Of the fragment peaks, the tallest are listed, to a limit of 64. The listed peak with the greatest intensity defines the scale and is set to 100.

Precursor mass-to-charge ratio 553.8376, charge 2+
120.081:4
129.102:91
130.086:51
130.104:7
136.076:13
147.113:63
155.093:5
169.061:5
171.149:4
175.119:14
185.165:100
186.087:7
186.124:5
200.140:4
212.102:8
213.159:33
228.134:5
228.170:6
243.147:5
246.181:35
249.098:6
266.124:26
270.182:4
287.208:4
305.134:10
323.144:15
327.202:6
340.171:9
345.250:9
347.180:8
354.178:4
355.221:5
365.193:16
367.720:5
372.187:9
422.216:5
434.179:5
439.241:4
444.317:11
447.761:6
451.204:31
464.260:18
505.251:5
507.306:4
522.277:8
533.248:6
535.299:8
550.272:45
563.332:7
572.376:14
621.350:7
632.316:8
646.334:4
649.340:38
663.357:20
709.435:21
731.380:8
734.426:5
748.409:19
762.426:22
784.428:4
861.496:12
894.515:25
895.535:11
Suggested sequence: LVGQHQVVVK (0.99)
Molecular formula: C50H87N15O13 | Error: -0.1 ppm | Explained intensity: 70% | Bonds covered: 8 of 9 | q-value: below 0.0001 | From protein: Chemotaxis protein CheA (cheA, B4EYQ3) | Protein's organism: Proteus mirabilis | Measured neutral mass: 1105.661 Da | Order taken from the database: L1-V2
Ions assigned: {"147.11": "y1", "246.18": "y2", "345.25": "y3", "444.32": "y4", "572.38": "y5", "709.44": "y6", "355.22": "y6++", "894.52": "y8", "447.76": "y8++", "213.16": "b2", "270.18": "b3", "535.30": "b5", "663.36": "b6", "762.43": "b7", "861.50": "b8", "129.10": "y1-H2O", "130.09": "y1-NH3", "228.17": "y2-H2O", "646.33": "b6-NH3", "185.17": "a2", "507.31": "a5", "734.43": "a7", "186.09": "GQ internal", "200.14": "QV-CO internal", "228.13": "QV internal", "266.12": "QH internal", "323.14": "GQH internal", "327.20": "QVV internal", "365.19": "HQV internal", "422.22": "VGQH internal", "451.20": "GQHQ internal", "464.26": "HQVV internal", "130.10": "y1-H2O iso1"}

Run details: Species listed for the study: Candida albicans and Proteus mirabilis HI4320. Sample details: strain: HI4320; medium: KBM cell culture medium; treatment: none (unconditioned medium); time: 5 h. The digest was prepared with trypsin. Instrument = Q Exactive HF.